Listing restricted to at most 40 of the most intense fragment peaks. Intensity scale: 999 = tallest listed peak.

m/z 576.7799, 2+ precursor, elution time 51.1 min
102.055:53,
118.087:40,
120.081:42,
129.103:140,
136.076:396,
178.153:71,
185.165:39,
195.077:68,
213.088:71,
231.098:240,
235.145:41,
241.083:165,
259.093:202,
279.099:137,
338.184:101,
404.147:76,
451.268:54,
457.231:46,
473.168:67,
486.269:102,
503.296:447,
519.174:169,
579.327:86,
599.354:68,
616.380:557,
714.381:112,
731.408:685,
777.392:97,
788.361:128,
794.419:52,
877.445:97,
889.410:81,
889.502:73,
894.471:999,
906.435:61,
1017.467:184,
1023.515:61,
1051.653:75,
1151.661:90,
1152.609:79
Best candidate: EEYDIRTQV
Assignment confidence: 99%
Alternatives: none close
PTMs: none; Chemical formula: C49H77N13O19; Theoretical neutral mass: 1151.5459 Da; Error: -0.5 ppm; Share of listed intensity explained: 79%; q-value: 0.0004; Residues whose order the peaks leave open: R6-Q8
Peak identities:
- 118.09: y1
- 503.30: y4
- 616.38: y5
- 731.41: y6
- 894.47: y7
- 1023.52: y8
- 259.09: b2
- 486.27: y4-NH3
- 599.35: y5-NH3
- 714.38: y6-NH3
- 877.45: y7-NH3
- 241.08: b2-H2O
- 404.15: b3-H2O
- 519.17: b4-H2O
- 788.36: b6-H2O
- 889.41: b7-H2O
- 1017.47: b8-H2O
- 102.06: a1
- 231.10: a2
- 279.10: internal-YD
- 136.08: Imm-Y

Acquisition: Organism: Homo sapiens. Immunopeptidomics of HLA class I peptides from HCT116 colon cancer cells treated with the PRMT5 inhibitor T1-44 or DMSO vehicle. The aim is to find retained-intron-derived peptides presented on MHC class I after PRMT5 inhibition. Experimental condition: strain: HCT116; material: colon cancer cells. Note that the peptides were measured with no protease digestion. Recorded on Orbitrap Fusion Lumos.